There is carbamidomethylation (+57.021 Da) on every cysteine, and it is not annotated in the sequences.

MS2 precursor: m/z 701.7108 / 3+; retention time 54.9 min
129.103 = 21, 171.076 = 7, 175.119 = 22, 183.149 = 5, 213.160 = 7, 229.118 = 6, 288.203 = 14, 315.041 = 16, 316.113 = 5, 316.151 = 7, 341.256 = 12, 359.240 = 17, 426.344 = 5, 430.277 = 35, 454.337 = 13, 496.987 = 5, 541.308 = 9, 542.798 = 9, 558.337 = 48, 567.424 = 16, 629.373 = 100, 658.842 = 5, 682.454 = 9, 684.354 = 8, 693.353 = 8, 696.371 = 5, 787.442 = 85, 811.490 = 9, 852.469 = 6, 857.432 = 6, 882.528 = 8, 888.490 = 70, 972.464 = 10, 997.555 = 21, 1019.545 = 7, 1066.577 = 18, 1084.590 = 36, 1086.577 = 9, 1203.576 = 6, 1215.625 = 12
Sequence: KIVILDEADSMTSAAQAALR
Certainty: very high
Modified residues: none
Monoisotopic mass: 2102.1042 Da
Precursor mass error: +3.0 ppm
Protein: Replication factor C subunit 4 (RFC4, P35249)
Position in protein: 145-164
Protein's organism: Homo sapiens
Measured neutral mass: 2102.111 Da
Order not shown by the fragments: K1-V3, S13-A14
Matched peaks: y1 = 175.119; internal IV = 213.160; internal LD = 229.118; y2 = 288.203; internal DEA = 316.113; b3 = 341.256; y3 = 359.240; a4 = 426.344; y4 = 430.277; b4 = 454.337; y5-NH3 = 541.308; b10^2 = 542.798; y5 = 558.337; b5 = 567.424; y6 = 629.373; b12^2 = 658.842; b6 = 682.454; b13-H2O^2 = 693.353; y8 = 787.442; b7 = 811.490; b8 = 882.528; y9 = 888.490; b9 = 997.555; b10-H2O = 1066.577; b10 = 1084.590; y12-H2O = 1203.576; b11 = 1215.625

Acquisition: Source species: Homo sapiens. Note that fragmentation was by HCD.